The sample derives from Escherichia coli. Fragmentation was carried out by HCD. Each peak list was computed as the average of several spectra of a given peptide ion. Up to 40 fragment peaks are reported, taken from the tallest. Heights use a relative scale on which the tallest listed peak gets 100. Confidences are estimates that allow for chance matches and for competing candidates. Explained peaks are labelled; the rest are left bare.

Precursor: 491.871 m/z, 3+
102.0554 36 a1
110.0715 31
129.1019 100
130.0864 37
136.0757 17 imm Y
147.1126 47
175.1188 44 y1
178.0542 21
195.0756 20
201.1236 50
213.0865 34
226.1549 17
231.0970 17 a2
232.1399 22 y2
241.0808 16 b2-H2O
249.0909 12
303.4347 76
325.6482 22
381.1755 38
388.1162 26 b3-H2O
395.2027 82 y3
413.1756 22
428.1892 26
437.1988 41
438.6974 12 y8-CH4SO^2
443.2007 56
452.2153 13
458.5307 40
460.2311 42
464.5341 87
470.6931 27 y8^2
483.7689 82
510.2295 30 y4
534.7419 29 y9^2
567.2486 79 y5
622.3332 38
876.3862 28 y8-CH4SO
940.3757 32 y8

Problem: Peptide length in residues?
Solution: It contains 12 residues.

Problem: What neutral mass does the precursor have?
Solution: (m/z − 1.00728) × 3 = 1472.591 Da.

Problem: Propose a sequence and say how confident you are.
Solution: EEM(ox)KPEM(ox)GDYGR
Posterior probability: 99%

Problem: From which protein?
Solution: Uncharacterized oxidoreductase YhhX (yhhX, P46853), residues 289 to 300.

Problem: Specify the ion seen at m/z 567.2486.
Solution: m/z 567.2486 corresponds to y5, i.e. the last 5 residues (GDYGR), charge 1+.

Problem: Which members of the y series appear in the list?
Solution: y1, y2, y3, y4, y5, y8 and y9.